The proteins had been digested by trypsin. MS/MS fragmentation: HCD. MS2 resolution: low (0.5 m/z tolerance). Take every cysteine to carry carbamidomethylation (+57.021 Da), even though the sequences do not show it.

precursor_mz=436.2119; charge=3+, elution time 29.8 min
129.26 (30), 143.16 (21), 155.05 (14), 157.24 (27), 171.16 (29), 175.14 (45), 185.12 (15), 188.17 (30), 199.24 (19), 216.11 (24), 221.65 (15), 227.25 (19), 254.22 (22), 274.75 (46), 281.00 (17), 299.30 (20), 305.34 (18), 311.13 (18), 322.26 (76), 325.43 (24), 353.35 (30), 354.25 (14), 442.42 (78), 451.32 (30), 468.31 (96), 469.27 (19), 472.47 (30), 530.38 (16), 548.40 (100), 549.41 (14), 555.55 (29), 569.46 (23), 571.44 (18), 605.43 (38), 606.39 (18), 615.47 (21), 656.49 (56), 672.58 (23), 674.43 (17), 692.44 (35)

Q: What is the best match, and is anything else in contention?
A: RPVDM[+15.9949]SGPEFR, 0.99

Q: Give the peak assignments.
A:
y(4)+: 548.40
b(4)+: 468.31
y(2)+: 322.26
y(4)++: 274.75
y(1)+: 175.14
y(5)+: 605.43
y(6)+: 692.44
y(3)+: 451.32
a(1)+: 129.26
b(3)+: 353.35
y(1)-H2O+: 157.24
b(2)+: 254.22
b(5)+: 615.47
b(5)-H2O++: 299.30
b(4)+ isotope: 469.27
y(5)+ isotope: 606.39
y(6)-H2O+ or a(6)+: 674.43
y(4)-H2O+: 530.38
y(4)+ isotope: 549.41

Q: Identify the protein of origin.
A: Phage holin family protein (DR_0863, Q9RW06), residues 127 to 137.

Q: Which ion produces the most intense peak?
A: The peak at m/z 548.40 comes from y(4)+, that is, the last 4 residues (PEFR), charge 1+.

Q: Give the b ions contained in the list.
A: b2, b3, b4 and b5.